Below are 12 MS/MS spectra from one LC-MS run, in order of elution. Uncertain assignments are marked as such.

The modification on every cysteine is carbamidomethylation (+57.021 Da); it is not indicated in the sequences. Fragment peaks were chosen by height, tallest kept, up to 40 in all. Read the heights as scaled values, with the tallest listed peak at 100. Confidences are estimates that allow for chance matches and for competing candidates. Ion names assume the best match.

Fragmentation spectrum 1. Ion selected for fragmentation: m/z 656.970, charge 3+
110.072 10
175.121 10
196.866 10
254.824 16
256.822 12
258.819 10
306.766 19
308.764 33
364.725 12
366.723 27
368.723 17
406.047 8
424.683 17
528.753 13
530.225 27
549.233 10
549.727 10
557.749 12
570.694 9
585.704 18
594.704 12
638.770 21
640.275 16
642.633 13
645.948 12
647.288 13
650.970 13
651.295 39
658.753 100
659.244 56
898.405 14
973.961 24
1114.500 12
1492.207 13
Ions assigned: none made
Leading candidate: no reliable match
Measured neutral mass: 1967.888 Da

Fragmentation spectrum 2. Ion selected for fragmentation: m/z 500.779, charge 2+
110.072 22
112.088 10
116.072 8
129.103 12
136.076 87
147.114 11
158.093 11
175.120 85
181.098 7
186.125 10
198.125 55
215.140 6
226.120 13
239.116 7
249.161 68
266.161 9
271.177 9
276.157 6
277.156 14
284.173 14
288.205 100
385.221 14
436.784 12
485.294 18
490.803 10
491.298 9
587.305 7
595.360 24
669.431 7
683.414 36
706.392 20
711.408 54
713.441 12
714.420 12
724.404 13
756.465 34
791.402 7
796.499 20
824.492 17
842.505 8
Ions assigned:
136.076: Y immonium
249.161: a2
595.360: y5
110.072: H immonium
706.392: y6-H2O
284.173: y2
277.156: b2
385.221: y3
724.404: y6
129.103: y1-H2O
147.114: y1
266.161: y2-H2O
Leading candidate: YIEPLTHK
Est. probability: 85%
Other possibilities: none
Backbone bonds with an ion: 5 of 7
Measured neutral mass: 999.543 Da

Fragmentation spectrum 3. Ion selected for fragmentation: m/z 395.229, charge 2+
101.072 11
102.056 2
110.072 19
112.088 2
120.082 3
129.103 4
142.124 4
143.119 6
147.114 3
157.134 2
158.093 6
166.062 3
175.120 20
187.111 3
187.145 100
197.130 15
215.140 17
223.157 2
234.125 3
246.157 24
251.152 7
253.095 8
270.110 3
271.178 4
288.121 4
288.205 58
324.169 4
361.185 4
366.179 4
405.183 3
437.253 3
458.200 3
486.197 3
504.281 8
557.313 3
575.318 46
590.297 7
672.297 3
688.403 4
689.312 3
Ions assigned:
187.145: a2
288.205: y2
575.318: y5
175.120: y1
215.140: b2
197.130: b2-H2O
504.281: y4
158.093: y1-NH3
271.178: y2-NH3
688.403: y6
288.121: internal ATD
557.313: y5-H2O
270.110: internal ATD-H2O
112.088: R-NH3 immonium
Leading candidate: TLATDLR
Est. probability: 90%
Other possibilities: none
Backbone bonds with an ion: 5 of 6
Measured neutral mass: 788.443 Da

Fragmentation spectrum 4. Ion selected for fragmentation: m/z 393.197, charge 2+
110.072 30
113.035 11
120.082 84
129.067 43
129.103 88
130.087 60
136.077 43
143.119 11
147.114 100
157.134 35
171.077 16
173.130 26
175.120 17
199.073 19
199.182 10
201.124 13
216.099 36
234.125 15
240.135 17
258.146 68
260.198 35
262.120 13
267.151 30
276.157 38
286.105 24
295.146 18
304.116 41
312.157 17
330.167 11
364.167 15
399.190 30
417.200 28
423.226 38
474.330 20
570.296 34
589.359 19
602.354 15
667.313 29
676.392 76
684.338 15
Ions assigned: none made
Leading candidate: none found
Measured neutral mass: 784.379 Da

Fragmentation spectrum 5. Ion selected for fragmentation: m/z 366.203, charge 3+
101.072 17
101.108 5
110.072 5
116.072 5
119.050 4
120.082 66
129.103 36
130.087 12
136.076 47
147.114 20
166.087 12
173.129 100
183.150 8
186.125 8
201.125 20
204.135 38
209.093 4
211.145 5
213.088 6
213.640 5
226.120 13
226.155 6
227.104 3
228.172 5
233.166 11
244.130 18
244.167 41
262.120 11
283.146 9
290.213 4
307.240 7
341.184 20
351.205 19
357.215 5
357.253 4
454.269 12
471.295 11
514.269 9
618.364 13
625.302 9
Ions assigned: none made
Leading candidate: no confident match
Measured neutral mass: 1095.587 Da

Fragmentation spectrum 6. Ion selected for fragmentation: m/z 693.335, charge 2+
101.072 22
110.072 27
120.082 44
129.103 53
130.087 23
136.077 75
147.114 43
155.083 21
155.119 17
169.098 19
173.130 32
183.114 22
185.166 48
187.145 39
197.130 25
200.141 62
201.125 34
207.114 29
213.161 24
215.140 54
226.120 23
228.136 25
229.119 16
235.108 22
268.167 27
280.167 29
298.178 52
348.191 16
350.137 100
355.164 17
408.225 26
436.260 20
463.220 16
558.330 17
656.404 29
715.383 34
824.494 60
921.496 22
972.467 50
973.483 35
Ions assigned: none made
Leading candidate: unidentified
Measured neutral mass: 1384.655 Da

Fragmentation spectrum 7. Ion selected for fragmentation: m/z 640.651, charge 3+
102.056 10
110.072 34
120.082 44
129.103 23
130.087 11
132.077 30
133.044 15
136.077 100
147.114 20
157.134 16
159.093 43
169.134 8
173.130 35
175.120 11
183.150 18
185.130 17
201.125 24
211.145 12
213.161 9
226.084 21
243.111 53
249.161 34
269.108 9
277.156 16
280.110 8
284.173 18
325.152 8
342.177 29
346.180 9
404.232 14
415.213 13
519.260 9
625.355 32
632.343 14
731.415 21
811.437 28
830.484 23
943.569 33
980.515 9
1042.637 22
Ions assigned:
136.077: Y immonium
120.082: F immonium
159.093: W immonium
249.161: a2
110.072: H immonium
625.355: y5
811.437: y6
129.103: y1-H2O
147.114: y1
284.173: y2
183.150: internal PI-CO
277.156: b2
133.044: C(cam) immonium
415.213: y3
211.145: internal PI
130.087: y1-NH3
269.108: internal MH
Leading candidate: YLCFSNNPIWPIMHK
Est. probability: 90%
Other possibilities: none
Backbone bonds with an ion: 6 of 14
Measured neutral mass: 1918.931 Da

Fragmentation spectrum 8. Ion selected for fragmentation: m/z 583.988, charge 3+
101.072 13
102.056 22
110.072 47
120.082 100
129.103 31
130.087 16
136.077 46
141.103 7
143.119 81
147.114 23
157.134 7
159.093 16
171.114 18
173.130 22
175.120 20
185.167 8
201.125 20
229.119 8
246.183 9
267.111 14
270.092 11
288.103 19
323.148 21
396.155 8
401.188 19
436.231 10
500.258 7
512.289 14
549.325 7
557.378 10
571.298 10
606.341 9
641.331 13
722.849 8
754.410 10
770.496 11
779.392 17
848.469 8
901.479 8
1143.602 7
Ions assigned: none made
Leading candidate: unknown
Measured neutral mass: 1748.942 Da

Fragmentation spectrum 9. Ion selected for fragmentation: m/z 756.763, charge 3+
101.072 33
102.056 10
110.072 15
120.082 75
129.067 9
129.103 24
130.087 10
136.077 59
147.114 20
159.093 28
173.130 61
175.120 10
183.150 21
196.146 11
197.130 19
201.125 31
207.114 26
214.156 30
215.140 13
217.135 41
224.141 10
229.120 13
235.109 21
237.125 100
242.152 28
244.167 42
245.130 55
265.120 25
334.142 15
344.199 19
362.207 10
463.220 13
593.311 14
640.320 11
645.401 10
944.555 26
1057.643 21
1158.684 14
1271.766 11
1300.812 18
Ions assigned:
237.125: a2
120.082: F immonium
136.077: Y immonium
244.167: y2
101.072: Q immonium
265.120: b2
129.103: y1-H2O
147.114: y1
1300.812: y12
110.072: H immonium
334.142: b3-H2O
463.220: internal SFLD
130.087: y1-NH3
102.056: E immonium
Leading candidate: TYSFLDIQPIAEAHVLIIPK
Est. probability: 60%
Other possibilities: none
Measured neutral mass: 2267.267 Da

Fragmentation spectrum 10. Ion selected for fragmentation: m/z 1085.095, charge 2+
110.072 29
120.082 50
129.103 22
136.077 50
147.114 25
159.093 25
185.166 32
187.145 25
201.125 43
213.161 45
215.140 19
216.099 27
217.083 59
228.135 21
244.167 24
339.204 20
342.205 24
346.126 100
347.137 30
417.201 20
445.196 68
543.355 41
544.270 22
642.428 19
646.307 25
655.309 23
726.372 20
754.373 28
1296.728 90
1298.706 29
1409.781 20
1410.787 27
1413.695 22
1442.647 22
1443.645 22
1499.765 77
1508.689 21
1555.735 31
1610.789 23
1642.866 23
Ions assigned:
1296.728: y13
543.355: y5
159.093: W immonium
646.307: b5
147.114: y1
129.103: y1-H2O
642.428: y6
Leading candidate: WLTNMILPGAISNDVPSVLK via the M+1 peak
Est. probability: 80%
Other possibilities: none
Measured neutral mass: 2168.175 Da (M+1 peak)

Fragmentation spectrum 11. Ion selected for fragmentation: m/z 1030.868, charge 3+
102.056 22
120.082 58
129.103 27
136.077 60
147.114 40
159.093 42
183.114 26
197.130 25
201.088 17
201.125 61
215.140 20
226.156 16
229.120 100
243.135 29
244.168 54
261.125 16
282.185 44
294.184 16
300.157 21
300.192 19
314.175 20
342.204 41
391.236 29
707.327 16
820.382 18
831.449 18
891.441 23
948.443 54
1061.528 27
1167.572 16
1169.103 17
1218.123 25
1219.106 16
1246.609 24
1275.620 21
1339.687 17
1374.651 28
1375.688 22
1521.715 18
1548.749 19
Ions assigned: none made
Leading candidate: unknown
Measured neutral mass: 3089.582 Da

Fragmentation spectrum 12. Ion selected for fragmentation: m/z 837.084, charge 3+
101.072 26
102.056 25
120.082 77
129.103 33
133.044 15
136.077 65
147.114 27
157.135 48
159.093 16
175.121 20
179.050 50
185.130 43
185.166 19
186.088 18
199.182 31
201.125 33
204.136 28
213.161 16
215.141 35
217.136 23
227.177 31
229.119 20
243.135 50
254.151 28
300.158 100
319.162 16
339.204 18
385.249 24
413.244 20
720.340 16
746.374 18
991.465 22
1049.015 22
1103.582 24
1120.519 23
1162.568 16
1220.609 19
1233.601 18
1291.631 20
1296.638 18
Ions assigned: none made
Leading candidate: none found
Measured neutral mass: 2508.230 Da

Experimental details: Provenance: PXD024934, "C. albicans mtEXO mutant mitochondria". Organism(s): Candida albicans. Isolated mitochondria; filter-aided sample preparation with trypsin digestion on 30 kDa spin filters; LC-MS/MS on an LTQ Orbitrap Elite. Sample conditions: material: isolated mitochondria; extract: FASP trypsin digest. Digestion of the proteins employed trypsin. The peptide ions were fragmented by HCD; the mass spectrometer was LTQ Orbitrap Elite.